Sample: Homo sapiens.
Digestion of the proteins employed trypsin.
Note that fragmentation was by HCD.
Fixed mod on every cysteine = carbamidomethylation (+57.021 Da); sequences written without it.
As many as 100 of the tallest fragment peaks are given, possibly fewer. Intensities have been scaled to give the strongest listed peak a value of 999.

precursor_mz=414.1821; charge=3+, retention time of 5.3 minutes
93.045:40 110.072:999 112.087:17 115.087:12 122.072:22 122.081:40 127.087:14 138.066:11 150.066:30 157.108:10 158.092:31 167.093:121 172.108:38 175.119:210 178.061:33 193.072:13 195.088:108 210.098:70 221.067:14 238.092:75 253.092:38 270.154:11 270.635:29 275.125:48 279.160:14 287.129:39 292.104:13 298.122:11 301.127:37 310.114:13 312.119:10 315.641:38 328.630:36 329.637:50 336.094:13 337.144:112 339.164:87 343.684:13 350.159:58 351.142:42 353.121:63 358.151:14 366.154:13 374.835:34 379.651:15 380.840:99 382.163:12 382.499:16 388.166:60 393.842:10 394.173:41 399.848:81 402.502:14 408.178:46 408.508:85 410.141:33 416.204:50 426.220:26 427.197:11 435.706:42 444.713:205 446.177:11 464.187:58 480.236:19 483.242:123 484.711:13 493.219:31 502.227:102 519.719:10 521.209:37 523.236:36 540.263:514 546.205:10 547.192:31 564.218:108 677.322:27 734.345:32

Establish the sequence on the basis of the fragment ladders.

The neutral mass is 1239.524 Da for the 3+ precursor at m/z 414.1821.

y series from the C-terminal end, starting value H2O + H+ (19.018):
y1 175.119: +156.101 = R
y 426.220: +251.101 = a gap that may be H + N (this step gives no order)
y 483.242: +57.022 = G
y 540.263: +57.021 = G
y 677.322: +137.059 = H
y 734.345: +57.023 = G
Step from the final y ion to the whole peptide (MH+): 506.19 = an open gap

We read the b series from the N-terminus, starting from a proton (1.007):
b 238.092: +237.085 = an open gap
b 353.121: +115.029 = D
b 410.141: +57.020 = G
b 564.218: +154.077 = a gap that may be G + P (this step gives no order)

Joining the ladders at b 410.141 and y 734.345: 97.05 = P

Putting the steps together: [237.085 Da]DGPGHGG[251.101 Da]R. This is not a full sequence.

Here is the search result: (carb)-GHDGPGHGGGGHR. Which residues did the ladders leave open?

237.085 = (carb)-GH (calculated 237.086)
251.101 = GGH (calculated 251.102)
Whole peptide: calculated 1239.524 Da, measured 1239.524.

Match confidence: 0.99
Annotated peaks: {"imm H": 110.07, "y6": 540.26, "y1": 175.12, "y10²⁺": 444.71, "y5": 483.24, "int. GH-CO": 167.09, "b6": 564.22, "int. GH": 195.09, "y11²⁺": 502.23, "y12³⁺": 380.84, "y7²⁺": 339.16, "prec-NH3³⁺": 408.51, "b2": 238.09, "a2": 210.10, "b3": 353.12, "y9²⁺": 416.20, "prec-H2O³⁺": 408.18, "b7²⁺": 351.14, "int. HD": 253.09, "y6-NH3": 523.24, "b4": 410.14, "y8": 734.35, "y11-H2O²⁺": 493.22, "y1-NH3": 158.09, "y6²⁺": 270.64, "y7": 677.32, "y4": 426.22, "imm R-NH3": 112.09, "b8²⁺": 379.65, "int. HDG": 310.11, "y1-H2O": 157.11, "b6-H2O": 546.21}